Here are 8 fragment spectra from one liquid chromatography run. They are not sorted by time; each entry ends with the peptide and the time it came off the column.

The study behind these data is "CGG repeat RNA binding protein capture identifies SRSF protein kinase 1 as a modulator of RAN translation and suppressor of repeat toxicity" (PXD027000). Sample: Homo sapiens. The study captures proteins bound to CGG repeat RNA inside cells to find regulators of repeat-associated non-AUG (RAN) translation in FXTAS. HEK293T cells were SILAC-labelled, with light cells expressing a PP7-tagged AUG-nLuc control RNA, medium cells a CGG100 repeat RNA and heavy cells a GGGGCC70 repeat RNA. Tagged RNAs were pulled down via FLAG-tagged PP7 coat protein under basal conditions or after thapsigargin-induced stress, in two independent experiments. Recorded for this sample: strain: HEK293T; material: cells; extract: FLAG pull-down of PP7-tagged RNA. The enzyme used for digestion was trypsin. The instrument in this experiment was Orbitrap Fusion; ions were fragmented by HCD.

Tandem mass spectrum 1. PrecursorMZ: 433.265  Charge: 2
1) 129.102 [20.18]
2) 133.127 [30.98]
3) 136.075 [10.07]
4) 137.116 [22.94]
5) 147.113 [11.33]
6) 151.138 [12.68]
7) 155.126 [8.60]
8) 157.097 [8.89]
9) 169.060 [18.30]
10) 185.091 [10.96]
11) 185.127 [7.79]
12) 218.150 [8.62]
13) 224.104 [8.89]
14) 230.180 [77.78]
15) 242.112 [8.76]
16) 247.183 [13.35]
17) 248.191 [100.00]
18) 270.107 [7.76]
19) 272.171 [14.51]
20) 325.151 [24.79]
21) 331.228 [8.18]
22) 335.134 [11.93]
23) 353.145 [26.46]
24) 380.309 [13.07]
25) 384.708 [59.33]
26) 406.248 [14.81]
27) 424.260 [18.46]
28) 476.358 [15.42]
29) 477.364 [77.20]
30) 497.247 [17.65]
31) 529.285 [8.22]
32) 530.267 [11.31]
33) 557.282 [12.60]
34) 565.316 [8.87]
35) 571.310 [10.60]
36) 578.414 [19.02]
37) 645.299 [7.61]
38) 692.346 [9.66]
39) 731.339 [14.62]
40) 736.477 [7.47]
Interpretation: EGTTPK(+4.03)PK(+4.03)
Reliability: 99%
Peak identities: 248.191 (y2), 230.180 (y2-H2O), 477.364 (y4), 133.127 (y1-H2O), 578.414 (y5), 424.260 (precursor-H2O 2+), 169.060 (b2-H2O), 380.309 (y3), 151.138 (y1), 331.228 (y6-H2O 2+), 270.107 (b3-H2O), 736.477 (y7)
RT: 22.2 min

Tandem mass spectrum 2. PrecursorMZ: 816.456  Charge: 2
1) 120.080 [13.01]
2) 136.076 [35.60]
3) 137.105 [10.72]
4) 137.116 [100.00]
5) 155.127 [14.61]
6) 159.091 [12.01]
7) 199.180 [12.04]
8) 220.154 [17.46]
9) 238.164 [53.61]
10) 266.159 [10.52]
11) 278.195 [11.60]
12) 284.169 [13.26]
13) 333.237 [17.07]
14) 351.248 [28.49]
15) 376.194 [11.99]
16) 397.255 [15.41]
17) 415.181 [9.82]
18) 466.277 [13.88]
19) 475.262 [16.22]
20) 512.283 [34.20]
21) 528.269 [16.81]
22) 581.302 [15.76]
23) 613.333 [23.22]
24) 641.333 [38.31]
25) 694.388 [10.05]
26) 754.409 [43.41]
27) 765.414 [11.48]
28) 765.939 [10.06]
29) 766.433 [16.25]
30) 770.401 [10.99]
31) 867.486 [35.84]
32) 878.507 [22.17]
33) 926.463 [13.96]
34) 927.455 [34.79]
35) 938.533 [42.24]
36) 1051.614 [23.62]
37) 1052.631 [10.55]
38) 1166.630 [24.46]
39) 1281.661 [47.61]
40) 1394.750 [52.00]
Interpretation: TK(+8.01)LDDLALLEDLEK(+8.01)
Reliability: 99%
Peak identities: 137.116 (y1-H2O), 238.164 (b2), 1394.750 (y12), 1281.661 (y11), 754.409 (y6), 938.533 (y8), 641.333 (y5), 867.486 (y7), 512.283 (y4), 351.248 (b3), 1166.630 (y10), 1051.614 (y9), 878.507 (b8), 220.154 (b2-H2O), 333.237 (b3-H2O), 581.302 (b5), 397.255 (y3), 155.127 (y1), 466.277 (b4), 284.169 (y2), 765.414 (b7), 266.159 (y2-H2O), 765.939 (y13 2+), 694.388 (b6), 415.181 (internal DDLA)
RT: 130.9 min

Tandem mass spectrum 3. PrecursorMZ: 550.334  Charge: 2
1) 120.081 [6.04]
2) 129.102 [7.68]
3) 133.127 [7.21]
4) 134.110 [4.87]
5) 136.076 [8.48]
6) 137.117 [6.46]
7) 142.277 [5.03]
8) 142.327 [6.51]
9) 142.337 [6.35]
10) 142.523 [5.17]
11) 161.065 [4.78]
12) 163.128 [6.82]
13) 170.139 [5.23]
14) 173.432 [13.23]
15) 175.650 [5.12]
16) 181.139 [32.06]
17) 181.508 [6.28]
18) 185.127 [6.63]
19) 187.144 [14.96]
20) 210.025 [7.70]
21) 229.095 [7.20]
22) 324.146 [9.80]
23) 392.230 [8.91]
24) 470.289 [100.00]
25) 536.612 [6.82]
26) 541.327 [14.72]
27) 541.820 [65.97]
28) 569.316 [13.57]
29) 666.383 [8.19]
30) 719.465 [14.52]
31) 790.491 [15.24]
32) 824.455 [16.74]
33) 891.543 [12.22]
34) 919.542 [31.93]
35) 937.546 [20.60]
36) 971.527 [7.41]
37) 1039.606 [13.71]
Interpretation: R(+6.02)ISAVSVAER(+6.02)
Reliability: 99%
Peak identities: 541.820 (precursor-NH3 2+), 181.139 (y1), 919.542 (b9), 937.546 (y9), 824.455 (y8), 790.491 (b8), 541.327 (precursor-H2O 2+), 891.543 (a9), 666.383 (y6), 163.128 (y1-H2O)
RT: 44.8 min

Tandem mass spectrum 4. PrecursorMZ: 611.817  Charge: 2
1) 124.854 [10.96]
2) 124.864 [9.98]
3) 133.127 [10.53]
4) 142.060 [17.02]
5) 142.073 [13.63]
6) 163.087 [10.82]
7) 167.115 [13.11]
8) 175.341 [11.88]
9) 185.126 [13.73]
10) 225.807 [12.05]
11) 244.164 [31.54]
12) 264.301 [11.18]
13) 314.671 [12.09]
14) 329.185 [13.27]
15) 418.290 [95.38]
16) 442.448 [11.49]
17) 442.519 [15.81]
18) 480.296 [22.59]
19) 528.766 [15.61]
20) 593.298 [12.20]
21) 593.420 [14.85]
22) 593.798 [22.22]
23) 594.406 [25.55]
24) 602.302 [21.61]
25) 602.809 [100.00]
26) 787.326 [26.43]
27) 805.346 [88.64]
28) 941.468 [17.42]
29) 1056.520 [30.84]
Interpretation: R(+10.01)HEQEDK(+8.01)PR(+10.01)
Reliability: 95%
Peak identities: 602.809 (precursor-H2O 2+), 418.290 (y3), 805.346 (b6), 1056.520 (y8), 787.326 (b6-H2O), 941.468 (b7), 528.766 (y8 2+), 185.126 (y1), 167.115 (y1-H2O)
RT: 20.1 min

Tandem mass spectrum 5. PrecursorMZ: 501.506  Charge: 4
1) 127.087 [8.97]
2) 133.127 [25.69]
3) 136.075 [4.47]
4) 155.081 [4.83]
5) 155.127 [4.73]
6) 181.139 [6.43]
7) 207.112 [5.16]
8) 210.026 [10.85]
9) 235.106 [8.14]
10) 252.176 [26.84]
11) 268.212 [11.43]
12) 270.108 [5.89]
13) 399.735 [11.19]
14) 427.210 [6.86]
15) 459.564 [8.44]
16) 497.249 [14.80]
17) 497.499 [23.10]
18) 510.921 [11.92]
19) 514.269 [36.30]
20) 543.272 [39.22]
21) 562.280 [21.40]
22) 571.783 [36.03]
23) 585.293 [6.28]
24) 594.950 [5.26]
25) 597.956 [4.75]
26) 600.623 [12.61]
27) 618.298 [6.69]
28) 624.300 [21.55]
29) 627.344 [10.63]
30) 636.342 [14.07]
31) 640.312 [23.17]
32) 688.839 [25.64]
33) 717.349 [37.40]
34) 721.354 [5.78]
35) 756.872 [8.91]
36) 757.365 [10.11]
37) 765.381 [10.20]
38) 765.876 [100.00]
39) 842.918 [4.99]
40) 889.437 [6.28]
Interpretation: K(+4.03)ADGPPGPHDGGDR(+6.02)PSAEAR(+6.02)
Reliability: 99%
Peak identities: 765.876 (y15 2+), 543.272 (y16 3+), 717.349 (y14 2+), 514.269 (y10 2+), 571.783 (y11 2+), 252.176 (y2), 688.839 (y13 2+), 640.312 (y12 2+), 497.499 (precursor-NH3 4+ 13C), 624.300 (y19 3+), 562.280 (y17 3+), 497.249 (precursor-NH3 4+), 636.342 (y6), 600.623 (y18 3+), 510.921 (y15 3+), 399.735 (y7 2+), 627.344 (b7), 757.365 (y15-NH3 2+), 127.087 (internal GP-CO), 756.872 (y15-H2O 2+), 459.564 (y13 3+), 427.210 (y12 3+), 181.139 (y1), 270.108 (internal DGP), 842.918 (y17 2+), 155.081 (internal GP)
RT: 32.7 min

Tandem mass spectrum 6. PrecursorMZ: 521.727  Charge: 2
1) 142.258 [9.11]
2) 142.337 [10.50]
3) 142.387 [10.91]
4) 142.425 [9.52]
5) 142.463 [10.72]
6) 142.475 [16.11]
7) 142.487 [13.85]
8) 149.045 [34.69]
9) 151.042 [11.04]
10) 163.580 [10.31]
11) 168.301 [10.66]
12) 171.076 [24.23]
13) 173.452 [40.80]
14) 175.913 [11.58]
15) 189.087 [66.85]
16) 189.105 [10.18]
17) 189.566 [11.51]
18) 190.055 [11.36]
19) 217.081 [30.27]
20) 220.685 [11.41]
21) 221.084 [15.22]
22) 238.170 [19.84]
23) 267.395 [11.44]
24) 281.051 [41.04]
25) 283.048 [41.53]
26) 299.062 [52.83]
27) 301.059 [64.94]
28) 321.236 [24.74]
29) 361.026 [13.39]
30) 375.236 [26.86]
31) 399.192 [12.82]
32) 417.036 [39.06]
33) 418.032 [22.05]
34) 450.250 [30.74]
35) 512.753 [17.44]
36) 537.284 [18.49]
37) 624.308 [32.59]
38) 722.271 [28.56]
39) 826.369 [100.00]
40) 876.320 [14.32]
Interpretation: SESDSSPDSK(+4.03)
Reliability: 99%
Peak identities: 826.369 (y8), 189.087 (a2), 624.308 (y6), 450.250 (y4), 217.081 (b2), 238.170 (y2), 537.284 (y5)
RT: 21.0 min

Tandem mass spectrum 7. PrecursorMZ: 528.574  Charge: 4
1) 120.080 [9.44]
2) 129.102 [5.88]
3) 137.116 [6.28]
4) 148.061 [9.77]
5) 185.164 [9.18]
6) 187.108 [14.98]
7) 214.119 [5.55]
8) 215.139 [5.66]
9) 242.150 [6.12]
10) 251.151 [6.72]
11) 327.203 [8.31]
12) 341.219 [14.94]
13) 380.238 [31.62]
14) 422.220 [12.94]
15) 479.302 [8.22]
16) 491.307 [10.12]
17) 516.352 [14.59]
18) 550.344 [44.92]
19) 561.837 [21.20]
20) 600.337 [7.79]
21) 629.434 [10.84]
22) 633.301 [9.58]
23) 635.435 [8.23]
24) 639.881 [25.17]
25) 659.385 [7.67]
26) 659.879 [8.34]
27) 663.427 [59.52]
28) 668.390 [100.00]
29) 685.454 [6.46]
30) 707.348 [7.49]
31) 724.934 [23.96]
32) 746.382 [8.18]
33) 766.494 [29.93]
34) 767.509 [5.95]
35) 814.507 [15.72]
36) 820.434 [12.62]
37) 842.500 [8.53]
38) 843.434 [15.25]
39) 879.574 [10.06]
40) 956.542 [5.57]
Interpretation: SK(+8.01)LAAAILGGVDQIHIK(+8.01)PGAK(+8.01)
Reliability: 99%
Peak identities: 668.390 (y13 2+), 663.427 (b7), 550.344 (b6), 380.238 (y4), 766.494 (y7), 639.881 (y12 2+), 724.934 (y14 2+), 561.837 (y10 2+), 341.219 (internal ILGG), 516.352 (y5), 629.434 (y6), 879.574 (y8), 659.879 (y13-NH3 2+), 327.203 (internal LAAA), 635.435 (a7), 479.302 (b5), 659.385 (y13-H2O 2+), 251.151 (internal IH), 137.116 (y1-H2O), 242.150 (internal QI), 214.119 (internal AAA)
RT: 97.6 min

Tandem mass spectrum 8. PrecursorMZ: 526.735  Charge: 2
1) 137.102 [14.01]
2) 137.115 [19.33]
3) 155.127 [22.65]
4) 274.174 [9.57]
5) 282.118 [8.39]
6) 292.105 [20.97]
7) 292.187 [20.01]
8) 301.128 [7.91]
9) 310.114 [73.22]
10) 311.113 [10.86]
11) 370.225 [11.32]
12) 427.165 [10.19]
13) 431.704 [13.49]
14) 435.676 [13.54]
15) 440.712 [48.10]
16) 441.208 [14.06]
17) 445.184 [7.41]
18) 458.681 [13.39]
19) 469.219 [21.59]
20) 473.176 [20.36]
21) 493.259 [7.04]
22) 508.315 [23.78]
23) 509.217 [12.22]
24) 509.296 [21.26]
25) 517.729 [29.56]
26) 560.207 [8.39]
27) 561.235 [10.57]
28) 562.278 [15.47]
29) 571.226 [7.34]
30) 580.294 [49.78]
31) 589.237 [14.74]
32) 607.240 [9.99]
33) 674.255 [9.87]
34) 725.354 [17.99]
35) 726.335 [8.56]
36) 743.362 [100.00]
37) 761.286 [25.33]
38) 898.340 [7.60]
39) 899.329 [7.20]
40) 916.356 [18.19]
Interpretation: DGHYSNSHK(+8.01)
Reliability: 99%
Peak identities: 743.362 (y6), 310.114 (b3), 580.294 (y5), 440.712 (y7 2+), 517.729 (precursor-H2O 2+), 761.286 (b7), 155.127 (y1), 469.219 (y8 2+), 292.105 (b3-H2O), 473.176 (b4), 292.187 (y2), 137.115 (y1-H2O), 725.354 (y6-H2O), 562.278 (y5-H2O), 431.704 (y7-H2O 2+), 674.255 (b6), 274.174 (y2-H2O), 726.335 (y6-NH3), 560.207 (b5), 282.118 (a3), 301.128 (internal HY), 898.340 (b8), 445.184 (a4), 493.259 (y4)
RT: 19.7 min